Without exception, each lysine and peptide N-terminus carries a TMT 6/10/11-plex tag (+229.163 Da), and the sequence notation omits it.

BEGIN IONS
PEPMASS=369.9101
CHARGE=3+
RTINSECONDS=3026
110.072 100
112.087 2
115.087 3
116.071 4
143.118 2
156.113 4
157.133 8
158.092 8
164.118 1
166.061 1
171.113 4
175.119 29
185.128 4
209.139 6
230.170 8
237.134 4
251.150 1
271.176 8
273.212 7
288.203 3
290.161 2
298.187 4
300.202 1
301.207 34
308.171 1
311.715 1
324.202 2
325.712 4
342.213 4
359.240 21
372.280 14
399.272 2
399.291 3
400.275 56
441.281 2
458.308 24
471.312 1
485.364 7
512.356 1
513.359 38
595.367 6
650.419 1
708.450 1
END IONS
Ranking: {"AVLHVALR": 0.99}
PTMs: only the fixed ones
Monoisotopic mass: 1106.7127 Da
Bonds covered: 7 of 7
Protein match: Glucose-6-phosphate isomerase (GPI, A0A9L0SXU9)
Location: 185-192
Order not fixed by the main ion series: none
Fragment ions: y1 +R at 175.119 | y2 +L at 288.203 | y3 +A at 359.240 | y4 +V at 458.308 | y5 +H at 595.367 | y5++ at 298.187 | y6 +L at 708.450 | b1 +A at 301.207 | b2 +V at 400.275 | b3 +L at 513.359 | b4 +H at 650.419 | b4++ at 325.712 | y1-NH3 at 158.092 | y2-NH3 at 271.176 | y3-NH3 at 342.213 | y4-NH3 at 441.281 | a1 at 273.212 | a2 at 372.280 | a3 at 485.364 | int VA-CO at 143.118 | int AL-CO at 157.133 | int VA at 171.113 | int AL at 185.128 | int HV-CO at 209.139 | int HV at 237.134 | int LH at 251.150 | int HVA at 308.171 | H immonium at 110.072 | R-NH3 immonium at 112.087 | intact tag at 230.170

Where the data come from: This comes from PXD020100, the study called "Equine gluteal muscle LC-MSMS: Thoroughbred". Origin (species): Equus caballus. The study asks which muscle proteins and pathways underlie susceptibility to recurrent exertional rhabdomyolysis in Thoroughbred racehorses. Gluteus medius biopsies from race-trained mares taken after exercise were compared between healthy controls and RER-susceptible horses (between episodes) by TMT-labelled quantitative proteomics; dantrolene-treated susceptible horses were studied by RNA-seq. The single deposited run is a merged TMT11 multiplex containing all samples. Sample details: strain: Thoroughbred; material: gluteus medius muscle; mixed groups: 5 RER-susceptible and 5 control horses in one TMT11 multiplex. Protein cleavage by trypsin. Acquisition was done on Q Exactive HF.